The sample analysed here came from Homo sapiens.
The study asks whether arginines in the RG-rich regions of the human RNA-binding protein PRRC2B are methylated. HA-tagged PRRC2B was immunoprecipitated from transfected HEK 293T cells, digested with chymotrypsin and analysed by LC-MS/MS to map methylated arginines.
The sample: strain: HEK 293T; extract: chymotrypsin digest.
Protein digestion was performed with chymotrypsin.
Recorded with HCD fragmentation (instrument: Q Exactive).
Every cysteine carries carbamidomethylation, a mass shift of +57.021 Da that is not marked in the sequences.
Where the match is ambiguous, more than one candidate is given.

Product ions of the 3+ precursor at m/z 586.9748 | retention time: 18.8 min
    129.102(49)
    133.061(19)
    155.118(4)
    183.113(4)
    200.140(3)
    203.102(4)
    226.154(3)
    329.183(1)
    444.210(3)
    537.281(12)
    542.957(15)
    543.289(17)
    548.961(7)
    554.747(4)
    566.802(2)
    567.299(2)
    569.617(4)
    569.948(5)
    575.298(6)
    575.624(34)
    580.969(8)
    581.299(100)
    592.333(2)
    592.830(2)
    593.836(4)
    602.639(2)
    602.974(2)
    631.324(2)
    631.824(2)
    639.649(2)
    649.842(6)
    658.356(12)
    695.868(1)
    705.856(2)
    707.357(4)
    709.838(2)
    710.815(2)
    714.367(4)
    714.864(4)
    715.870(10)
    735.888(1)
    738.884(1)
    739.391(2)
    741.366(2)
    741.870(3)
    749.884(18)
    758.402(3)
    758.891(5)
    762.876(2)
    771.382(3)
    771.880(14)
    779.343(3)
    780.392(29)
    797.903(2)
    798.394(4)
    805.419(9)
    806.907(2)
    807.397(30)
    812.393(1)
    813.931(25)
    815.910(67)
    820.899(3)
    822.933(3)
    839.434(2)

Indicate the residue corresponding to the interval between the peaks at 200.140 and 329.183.
Gap of 129.043 observed, consistent with residue mass 129.043 for glutamate (E).

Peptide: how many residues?
The peptide is 15 residues long.

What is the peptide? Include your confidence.
KAEDEVQRERVSAKN
ID confidence: 0.99

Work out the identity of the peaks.
p-17^3 at 581.30 | y14^2 at 815.91 | y14-17^2 at 807.40 | y13^2 at 780.39 | b14^2 at 813.93 | y1 at 133.06 | b13^2 at 749.88 | y13-17^2 at 771.88 | y11^2 at 658.36 | y12^2 at 715.87 | b14-17^2 at 805.42 | p-18^3 at 580.97 | y11-17^2 at 649.84 | b12^2 isotope at 714.86 | b12^2 at 714.37 | y12-17^2 at 707.36 | y10^2 at 593.84 | b2-17 at 183.11 | y13-18^2 at 771.38 | b4 at 444.21 | b2 at 200.14 | b13-17^2 isotope at 741.87 | b13-17^2 at 741.37 | b12-17^2 at 705.86 | y14-18^2 at 806.91 | b3 at 329.18

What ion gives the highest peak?
m/z 581.299 is due to p-17^3, that is, the whole peptide after loss of ammonia.

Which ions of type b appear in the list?
b2, b3, b4, b12, b13 and b14.

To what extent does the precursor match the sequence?
Computed m/z 586.9746, giving +0.3 ppm error.